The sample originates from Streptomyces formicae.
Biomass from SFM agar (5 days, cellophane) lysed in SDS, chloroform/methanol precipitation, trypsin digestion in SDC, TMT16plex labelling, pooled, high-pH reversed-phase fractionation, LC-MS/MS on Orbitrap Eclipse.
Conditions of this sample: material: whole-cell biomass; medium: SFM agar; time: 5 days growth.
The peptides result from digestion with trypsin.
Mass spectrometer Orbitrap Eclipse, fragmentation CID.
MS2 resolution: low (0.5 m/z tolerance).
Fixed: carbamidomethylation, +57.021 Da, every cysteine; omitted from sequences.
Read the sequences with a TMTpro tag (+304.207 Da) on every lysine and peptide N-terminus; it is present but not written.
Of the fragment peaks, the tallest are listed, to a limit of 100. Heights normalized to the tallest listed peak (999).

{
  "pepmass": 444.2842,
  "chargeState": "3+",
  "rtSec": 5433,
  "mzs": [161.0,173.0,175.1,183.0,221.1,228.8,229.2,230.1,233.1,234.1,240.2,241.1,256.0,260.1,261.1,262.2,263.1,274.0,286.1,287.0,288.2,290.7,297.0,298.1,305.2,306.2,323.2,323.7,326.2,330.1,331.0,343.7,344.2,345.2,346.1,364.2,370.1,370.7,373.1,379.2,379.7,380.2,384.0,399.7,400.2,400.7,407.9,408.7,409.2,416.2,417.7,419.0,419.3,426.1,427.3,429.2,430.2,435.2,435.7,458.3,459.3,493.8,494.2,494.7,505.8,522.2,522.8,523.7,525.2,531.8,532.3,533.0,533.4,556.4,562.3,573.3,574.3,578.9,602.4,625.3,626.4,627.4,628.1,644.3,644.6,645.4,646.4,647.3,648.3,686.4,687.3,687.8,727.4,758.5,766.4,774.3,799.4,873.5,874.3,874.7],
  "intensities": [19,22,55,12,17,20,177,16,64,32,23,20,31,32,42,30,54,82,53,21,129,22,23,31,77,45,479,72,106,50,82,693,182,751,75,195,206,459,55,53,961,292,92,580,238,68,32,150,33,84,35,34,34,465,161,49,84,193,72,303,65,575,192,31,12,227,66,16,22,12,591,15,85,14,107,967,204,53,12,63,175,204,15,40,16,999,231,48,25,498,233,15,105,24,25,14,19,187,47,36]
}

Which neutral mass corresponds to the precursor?
With 1.00728 as the proton mass, (m/z − 1.00728) × 3 = 1329.831 Da.

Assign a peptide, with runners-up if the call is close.
- GGLILDIGLR	almost certain

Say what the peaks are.
175.1 (y1+), 288.2 (y2+), 343.7 (y6++), 345.2 (y3+), 370.7 (b5-H2O++), 379.7 (b5++), 400.2 (y7++), 419.3 (b2+), 458.3 (y4+), 459.3 (y4+ M+1), 493.8 (b7++), 522.2 (b8++), 532.3 (b3+), 573.3 (y5+), 574.3 (y5+ M+1), 578.9 (b9++), 627.4 (b4-H2O+), 645.4 (b4+), 646.4 (b4+ M+1), 686.4 (y6+), 687.3 (y6+ M+1), 758.5 (b5+), 873.5 (b6+)